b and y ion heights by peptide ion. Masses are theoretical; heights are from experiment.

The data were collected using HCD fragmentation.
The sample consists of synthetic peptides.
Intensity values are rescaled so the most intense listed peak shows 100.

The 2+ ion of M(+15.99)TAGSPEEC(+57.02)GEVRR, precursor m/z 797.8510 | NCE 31
175.119 89 y1
249.090 62 b2
320.127 26 b3
430.288 60 y3
453.217 17 y7++
464.181 25 b5
566.264 100 y9++
609.780 19 y10++
638.291 26 y11++
673.810 79 y12++
724.333 28 y13++
776.383 44 y6
905.426 49 y7
1034.468 48 y8
1420.583 31 b13

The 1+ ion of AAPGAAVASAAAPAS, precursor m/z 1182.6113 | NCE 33
240.134 5 b3
274.140 22 y3
297.156 100 b4
345.177 5 y4
368.193 31 b5
439.230 32 b6
538.298 47 b7
609.336 23 b8
696.367 35 b9
767.405 27 b10
838.442 15 b11
909.479 3 b12

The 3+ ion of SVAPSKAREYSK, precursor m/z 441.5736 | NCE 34
147.113 10 y1
187.108 43 b2
234.145 8 y2
258.145 5 b3
397.208 4 y3
441.246 8 y7++
442.230 2 b5
484.762 24 y8++
526.251 1 y4
533.288 100 y9++
568.807 75 y10++
618.341 2 y11++
682.352 4 y5
753.389 18 y6
881.484 11 y7
968.516 31 y8
1065.569 4 y9

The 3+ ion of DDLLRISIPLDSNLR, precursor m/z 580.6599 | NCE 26
231.061 3 b2
344.145 2 b3
407.227 7 b7++
407.725 100 y7++
463.769 2 b8++
464.267 3 y8++
489.278 6 y4
512.295 3 b9++
604.305 24 y5
613.330 2 b5
626.351 3 b11++
642.375 2 y11++
698.917 5 y12++
717.389 12 y6
726.414 3 b6
755.459 4 y13++
813.446 14 b7
814.442 49 y7
926.531 42 b8
927.526 22 y8

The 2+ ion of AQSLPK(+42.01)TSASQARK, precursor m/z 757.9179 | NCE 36
200.103 27 b2
287.135 30 b3
502.310 1 y4
509.786 4 y9++
558.312 40 y10++
589.342 5 y5
614.854 3 y11++
658.370 3 y12++
660.379 4 y6
747.411 11 y7
848.458 26 y8
1018.564 10 y9
1115.617 100 y10
1228.701 5 y11
1315.733 13 y12

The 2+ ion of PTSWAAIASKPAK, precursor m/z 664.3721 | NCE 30
147.113 24 y1
199.108 40 b2
218.150 3 y2
286.140 95 b3
315.203 74 y3
443.298 14 y4
472.219 23 b4
521.806 10 y10++
530.330 31 y5
543.256 22 b5
565.322 35 y11++
601.367 78 y6
614.293 41 b6
615.846 22 y12++
714.451 61 y7
727.377 18 b7
785.488 100 y8
798.414 9 b8
856.525 100 y9
885.446 4 b9
1013.541 4 b10
1042.604 33 y10
1129.636 73 y11
1230.684 27 y12

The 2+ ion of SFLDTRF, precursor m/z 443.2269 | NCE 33
166.086 5 y1
235.108 19 b2
322.187 2 y2
423.235 100 y3
538.262 43 y4
651.346 65 y5
798.414 2 y6

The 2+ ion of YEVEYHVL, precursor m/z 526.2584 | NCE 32
132.102 5 y1
231.170 6 y2
293.113 100 b2
368.229 48 y3
392.182 8 b3
411.177 6 b6++
521.224 5 b4
531.293 29 y4
660.335 23 y5
684.288 2 b5
759.404 54 y6
821.346 5 b6
888.446 20 y7

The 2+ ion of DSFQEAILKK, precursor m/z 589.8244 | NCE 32
147.113 37 y1
203.066 28 b2
275.208 52 y2
350.135 8 b3
388.292 49 y3
415.261 8 y7++
478.193 6 b4
488.795 48 y8++
501.376 21 y4
532.311 29 y9++
572.413 46 y5
607.236 9 b5
678.273 18 b6
701.456 100 y6
791.357 7 b7
829.514 75 y7
976.583 34 y8

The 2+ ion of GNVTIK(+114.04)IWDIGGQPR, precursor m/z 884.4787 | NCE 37
172.072 48 b2
175.119 7 y1
271.140 26 b3
272.172 20 y2
372.188 20 b4
485.272 4 b5
514.273 29 y5
627.357 100 y6
727.410 4 b6
742.384 35 y7
928.464 93 y8
1041.548 80 y9
1283.686 68 y10
1396.770 16 y11
1497.817 12 y12

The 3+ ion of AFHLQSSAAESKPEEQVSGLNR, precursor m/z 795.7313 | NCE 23
175.119 3 y1
289.162 3 y2
356.172 59 b3
459.267 5 y4
469.256 33 b4
521.751 3 b10++
546.299 16 y5
564.786 40 y10++
597.314 24 b5
628.833 7 y11++
629.315 21 b12++
645.368 9 y6
672.349 36 y12++
677.841 3 b13++
684.346 9 b6
736.871 9 y13++
742.362 9 b14++
771.378 7 b7
772.389 28 y14++
773.426 12 y7
806.884 14 b15++
807.908 16 y15++
842.416 9 b8
851.424 24 y16++
870.913 5 b16++
894.940 53 y17++
902.469 14 y8
913.453 14 b9
920.447 12 b17++
958.969 67 y18++
963.963 2 b18++
1015.511 76 y19++
1031.512 3 y9
1042.495 40 b10
1084.041 10 y20++
1128.564 100 y10
1256.659 3 y11
1257.622 14 b12
1343.691 3 y12

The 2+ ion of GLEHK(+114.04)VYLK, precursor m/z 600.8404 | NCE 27
147.113 81 y1
171.113 27 b2
260.197 48 y2
300.155 5 b3
389.714 5 b6++
423.260 46 y3
437.214 33 b4
451.266 100 y6++
471.246 25 b7++
515.788 52 y7++
522.329 32 y4
527.788 31 b8++
572.330 63 y8++
679.352 34 b5
764.466 67 y5
778.421 59 b6
901.525 60 y6
941.484 76 b7
1030.568 38 y7
1054.568 99 b8

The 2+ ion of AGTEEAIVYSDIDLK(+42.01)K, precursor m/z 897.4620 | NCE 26
147.113 5 y1
230.114 4 b3
317.218 11 y2
359.156 5 b4
430.302 9 y3
488.199 10 b5
545.329 11 y4
559.236 32 b6
658.413 6 y5
672.320 28 b7
771.388 18 b8
773.440 11 y6
860.472 38 y7
934.452 7 b9
1021.484 1 b10
1023.536 90 y8
1122.604 100 y9
1136.511 2 b11
1235.688 42 y10
1306.725 25 y11
1364.622 1 b13
1435.768 11 y12

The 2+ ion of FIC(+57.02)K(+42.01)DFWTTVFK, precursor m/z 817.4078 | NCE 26
147.113 6 y1
261.160 16 b2
294.181 22 y2
393.250 6 y3
421.190 14 b3
494.297 11 y4
591.296 3 b4
595.345 15 y5
607.316 1 y9++
687.332 100 y10++
706.323 6 b5
743.874 8 y11++
781.424 14 y6
853.391 4 b6
928.493 13 y7
1039.471 3 b7
1043.520 36 y8
1140.518 1 b8
1213.625 25 y9
1340.634 1 b10
1373.656 44 y10